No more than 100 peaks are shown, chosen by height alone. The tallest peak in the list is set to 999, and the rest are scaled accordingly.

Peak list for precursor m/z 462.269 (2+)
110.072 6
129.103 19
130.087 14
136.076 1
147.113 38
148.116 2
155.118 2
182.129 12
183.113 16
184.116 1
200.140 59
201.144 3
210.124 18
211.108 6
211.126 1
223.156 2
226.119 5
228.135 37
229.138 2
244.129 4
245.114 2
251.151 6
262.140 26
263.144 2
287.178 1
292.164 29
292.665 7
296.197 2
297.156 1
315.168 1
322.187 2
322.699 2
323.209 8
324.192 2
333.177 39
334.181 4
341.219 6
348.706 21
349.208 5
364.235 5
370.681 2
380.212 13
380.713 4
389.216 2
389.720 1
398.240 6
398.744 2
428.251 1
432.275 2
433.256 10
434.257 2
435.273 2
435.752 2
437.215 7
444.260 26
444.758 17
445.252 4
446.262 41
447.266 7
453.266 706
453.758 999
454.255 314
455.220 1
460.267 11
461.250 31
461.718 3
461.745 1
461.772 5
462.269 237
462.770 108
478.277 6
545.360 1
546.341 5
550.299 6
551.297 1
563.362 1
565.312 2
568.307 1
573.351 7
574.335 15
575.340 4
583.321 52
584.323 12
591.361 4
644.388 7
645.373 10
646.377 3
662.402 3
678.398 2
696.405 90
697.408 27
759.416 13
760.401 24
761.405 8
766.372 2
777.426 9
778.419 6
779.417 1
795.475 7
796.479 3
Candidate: QVIHIADK (confidence 99%)
PTMs: none
Theoretical neutral mass: 922.5236 Da
Share of listed intensity explained: 95%
Stretches of unproven order: none
Annotated peaks: 110.072 (immonium H) | 129.103 (y1-H2O) | 130.087 (y1-NH3) | 147.113 (y1) | 148.116 (y1 iso1) | 200.140 (a2) | 201.144 (a2 iso1) | 210.124 (b2-H2O) | 211.108 (b2-NH3) | 211.126 (b2-H2O iso1) | 223.156 (internal-IH-CO) | 228.135 (b2) | 229.138 (b2 iso1) | 244.129 (y2-H2O) | 245.114 (y2-NH3) | 251.151 (internal-IH) | 262.140 (y2) | 263.144 (y2 iso1) | 287.178 (b5-H2O^2) | 292.164 (y5^2) | 292.665 (y5^2 iso1) | 315.168 (y3-H2O) | 322.187 (internal-HIA) | 322.699 (b6-H2O^2) | 323.209 (b3-H2O) | 324.192 (b3-NH3) | 333.177 (y3) | 334.181 (y3 iso1) | 341.219 (b3) | 348.706 (y6^2) | 349.208 (y6^2 iso1) | 364.235 (internal-IHI) | 380.212 (b7-H2O^2) | 380.713 (b7-H2O^2 iso1) | 389.216 (b7^2) | 389.720 (b7^2 iso1) | 398.240 (y7^2) | 398.744 (y7^2 iso1) | 428.251 (y4-H2O) | 435.273 (internal-IHIA) | 437.215 (internal-HIAD) | 446.262 (y4) | 447.266 (y4 iso1) | 453.266 (parent-H2O^2) | 453.758 (parent-NH3^2) | 454.255 (parent-NH3^2 iso1) | 460.267 (b4-H2O) | 462.269 (parent^2) | 462.770 (parent^2 iso1) | 478.277 (b4) | 565.312 (y5-H2O) | 573.351 (b5-H2O) | 574.335 (b5-NH3) | 575.340 (b5-NH3 iso1) | 583.321 (y5) | 584.323 (y5 iso1) | 591.361 (b5) | 644.388 (b6-H2O) | 645.373 (b6-NH3) | 646.377 (b6-NH3 iso1) | 662.402 (b6) | 678.398 (y6-H2O) | 696.405 (y6) | 697.408 (y6 iso1) | 759.416 (b7-H2O) | 760.401 (b7-NH3) | 761.405 (b7-NH3 iso1) | 777.426 (b7) | 795.475 (y7) | 796.479 (y7 iso1)

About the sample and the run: Recorded for this sample: run type: standard. Fragmentation was done with HCD. Source: synthetic peptides.